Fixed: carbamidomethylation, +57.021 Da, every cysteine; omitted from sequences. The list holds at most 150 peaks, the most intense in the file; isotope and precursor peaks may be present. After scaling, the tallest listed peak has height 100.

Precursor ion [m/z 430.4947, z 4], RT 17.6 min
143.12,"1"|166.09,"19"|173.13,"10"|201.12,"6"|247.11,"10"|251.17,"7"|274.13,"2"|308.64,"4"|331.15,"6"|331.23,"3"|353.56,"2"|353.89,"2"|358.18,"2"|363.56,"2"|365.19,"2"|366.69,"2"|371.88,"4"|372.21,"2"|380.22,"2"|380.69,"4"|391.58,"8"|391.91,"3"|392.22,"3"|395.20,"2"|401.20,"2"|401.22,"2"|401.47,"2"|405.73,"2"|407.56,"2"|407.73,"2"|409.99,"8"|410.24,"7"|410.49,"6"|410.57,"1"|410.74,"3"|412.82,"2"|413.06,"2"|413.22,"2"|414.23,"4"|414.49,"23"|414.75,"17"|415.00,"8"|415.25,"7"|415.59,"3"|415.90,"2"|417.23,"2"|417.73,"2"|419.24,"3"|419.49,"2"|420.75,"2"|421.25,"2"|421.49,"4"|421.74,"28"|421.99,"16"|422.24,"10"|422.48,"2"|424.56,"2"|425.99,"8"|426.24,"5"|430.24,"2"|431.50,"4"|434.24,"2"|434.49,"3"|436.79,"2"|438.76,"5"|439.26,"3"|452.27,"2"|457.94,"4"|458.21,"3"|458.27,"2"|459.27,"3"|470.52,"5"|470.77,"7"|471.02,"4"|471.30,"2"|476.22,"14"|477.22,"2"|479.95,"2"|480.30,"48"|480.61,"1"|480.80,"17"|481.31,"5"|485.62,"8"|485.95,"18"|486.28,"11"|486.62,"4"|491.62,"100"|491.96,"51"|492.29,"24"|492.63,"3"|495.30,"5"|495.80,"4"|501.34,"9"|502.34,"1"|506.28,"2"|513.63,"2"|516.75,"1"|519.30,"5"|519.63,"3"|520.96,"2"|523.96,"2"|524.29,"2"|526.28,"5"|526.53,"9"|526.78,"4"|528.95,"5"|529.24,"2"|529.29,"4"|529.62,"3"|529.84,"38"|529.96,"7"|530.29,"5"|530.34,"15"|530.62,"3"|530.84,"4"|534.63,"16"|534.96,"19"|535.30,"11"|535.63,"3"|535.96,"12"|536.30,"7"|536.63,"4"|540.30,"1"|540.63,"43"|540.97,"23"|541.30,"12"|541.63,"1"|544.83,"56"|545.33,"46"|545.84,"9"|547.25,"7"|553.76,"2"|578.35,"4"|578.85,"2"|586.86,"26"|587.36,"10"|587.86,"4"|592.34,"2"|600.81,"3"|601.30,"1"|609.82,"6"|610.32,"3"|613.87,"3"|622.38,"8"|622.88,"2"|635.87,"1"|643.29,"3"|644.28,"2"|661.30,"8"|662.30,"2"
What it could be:
* VM(+15.99)TQANVSRSKAVKAL (confidence 99%)
PTMs: oxidation on M2
Elemental formula: C72H131N23O23S
Error: -0.7 ppm
Matched intensity: 56%
Bond coverage: 12 of 15
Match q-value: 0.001
Taxon: Chlamydomonas reinhardtii
Measured neutral mass: 1717.950 Da
Stretches of unproven order: R9-K11, A12-V13
Interpreted peaks: 491.62 -> y14^3; 491.96 -> y14^3 M+1; 480.30 -> y9^2; 540.63 -> y15^3; 529.84 -> y10^2; 586.86 -> y11^2; 492.29 -> y14^3 M+2; 414.49 -> precursor-CH4SO^4; 540.97 -> y15^3 M+1; 414.75 -> precursor-CH4SO^4 M+1; 480.80 -> y9^2 M+1; 530.34 -> y10^2 M+1; 476.22 -> b4; 541.30 -> y15^3 M+2; 587.36 -> y11^2 M+1; 247.11 -> b2; 501.34 -> y5; 415.00 -> precursor-CH4SO^4 M+2; 661.30 -> b6; 391.58 -> y11^3; 425.99 -> precursor-H2O^4; 622.38 -> y12^2; 529.96 -> b15^3; 415.25 -> y12^3; 251.17 -> y5^2; 547.25 -> b5; 609.82 -> b11^2; 481.31 -> y9^2 M+2; 530.29 -> b15^3 M+1; 426.24 -> precursor-NH3^4; 530.84 -> y10^2 M+2; 578.35 -> y11-NH3^2; 587.86 -> y11^2 M+2; 457.94 -> y13^3; 458.21 -> b4-H2O; 391.91 -> y11^3 M+1; 610.32 -> b11^2 M+1; 459.27 -> internal SRSK; 492.63 -> y14^3 M+3; 613.87 -> y12-NH3^2; 415.59 -> y12^3 M+1; 331.23 -> y3; 600.81 -> b11-H2O^2; 643.29 -> b6-H2O; 530.62 -> b15^3 M+2; 662.30 -> b6 M+1; 477.22 -> b4 M+1; 622.88 -> y12^2 M+1; 506.28 -> b14^3; 578.85 -> y11-NH3^2 M+1; 353.56 -> y10^3; 436.79 -> y8^2; 471.30 -> y9-H2O^2; 353.89 -> y10^3 M+1; 529.24 -> b5-H2O; 644.28 -> b6-NH3; 458.27 -> y13^3 M+1; 601.30 -> b11-NH3^2; 502.34 -> y5 M+1; 541.63 -> y15^3 M+3

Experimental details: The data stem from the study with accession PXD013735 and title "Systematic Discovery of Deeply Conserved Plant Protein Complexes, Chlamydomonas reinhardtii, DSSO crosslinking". The sample material stems from Chlamydomonas reinhardtii. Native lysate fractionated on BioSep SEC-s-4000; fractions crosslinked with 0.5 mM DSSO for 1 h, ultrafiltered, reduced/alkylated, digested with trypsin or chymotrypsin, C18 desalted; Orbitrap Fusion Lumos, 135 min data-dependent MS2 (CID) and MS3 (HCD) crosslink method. Proteolysis: chymotrypsin. Peptides were fragmented with CID and the spectra were recorded on Orbitrap Fusion Lumos.